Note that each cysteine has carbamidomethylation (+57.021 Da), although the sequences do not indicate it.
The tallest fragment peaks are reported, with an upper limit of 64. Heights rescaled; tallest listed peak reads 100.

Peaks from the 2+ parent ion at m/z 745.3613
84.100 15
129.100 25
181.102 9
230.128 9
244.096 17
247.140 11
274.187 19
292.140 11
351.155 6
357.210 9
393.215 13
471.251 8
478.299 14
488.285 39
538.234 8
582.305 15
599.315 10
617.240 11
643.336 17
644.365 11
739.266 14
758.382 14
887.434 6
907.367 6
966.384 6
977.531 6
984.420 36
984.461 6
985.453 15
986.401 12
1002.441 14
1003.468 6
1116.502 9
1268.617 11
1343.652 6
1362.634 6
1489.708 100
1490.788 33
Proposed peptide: KYTIHDEN(deam)NQVK
Confidence: 98%
Runners-up: none found
Formula: C64H100N18O23
Monoisotopic mass: 1488.7209 Da
Explained intensity: 26%
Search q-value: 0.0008
Measured neutral mass: 1488.708 Da
Order not shown by the fragments: K1-T3, H5-D6, Q10-K12
Assignments:
  488.285 y4
  984.420 y8
  393.215 b3 +KYT
  758.382 b6 +IHD
  887.434 b7 +E
  1002.441 b8 +N(deam)
  1116.502 b9 +N
  357.210 y3-NH3
  471.251 y4-NH3
  984.461 b8-H2O

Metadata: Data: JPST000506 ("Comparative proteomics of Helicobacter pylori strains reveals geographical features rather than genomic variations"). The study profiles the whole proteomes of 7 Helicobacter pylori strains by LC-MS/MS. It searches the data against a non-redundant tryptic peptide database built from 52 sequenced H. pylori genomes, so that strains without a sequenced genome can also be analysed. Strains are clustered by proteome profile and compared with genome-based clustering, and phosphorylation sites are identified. Experimental condition: organism: Helicobacter pylori. The digest was prepared with trypsin.